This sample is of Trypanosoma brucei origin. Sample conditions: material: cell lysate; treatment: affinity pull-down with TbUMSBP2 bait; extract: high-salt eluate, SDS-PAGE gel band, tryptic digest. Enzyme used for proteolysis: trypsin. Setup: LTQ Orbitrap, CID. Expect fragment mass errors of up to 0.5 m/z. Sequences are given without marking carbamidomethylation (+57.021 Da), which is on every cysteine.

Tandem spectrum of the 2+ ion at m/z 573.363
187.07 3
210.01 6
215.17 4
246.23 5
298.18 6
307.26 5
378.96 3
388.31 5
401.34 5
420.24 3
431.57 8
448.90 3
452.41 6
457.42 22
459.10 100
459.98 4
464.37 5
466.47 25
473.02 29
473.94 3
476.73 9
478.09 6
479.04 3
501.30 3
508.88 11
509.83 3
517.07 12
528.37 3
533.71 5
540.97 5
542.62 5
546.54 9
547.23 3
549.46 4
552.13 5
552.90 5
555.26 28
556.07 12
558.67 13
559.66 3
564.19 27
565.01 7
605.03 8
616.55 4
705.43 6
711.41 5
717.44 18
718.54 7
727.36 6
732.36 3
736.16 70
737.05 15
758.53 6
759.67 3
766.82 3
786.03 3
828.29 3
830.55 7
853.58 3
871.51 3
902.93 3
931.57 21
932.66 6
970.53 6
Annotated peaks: a2 = 187.07 | b2 = 215.17 | b3-H2O = 298.18 | y3 = 388.31 | a4 = 401.34 | y8-H2O++ = 457.42 | y8++ = 466.47 | y9++ = 517.07 | prec-H2O++ = 564.19 | y6 = 717.44 | y6 13C = 718.54 | b7 = 758.53 | b7 13C = 759.67 | y7 = 830.55 | b8-H2O = 853.58 | b8 = 871.51 | y8 = 931.57 | y8 13C = 932.66
Top hit: ITTLTVELKK (99%)
PTMs: none
Elemental formula: C52H96N12O16
Intensity explained: 29%
Bond coverage: 6 of 9
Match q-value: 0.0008
From protein: Paraflagellar rod component (25N14.185, Q586J7)
Measured neutral mass: 1144.711 Da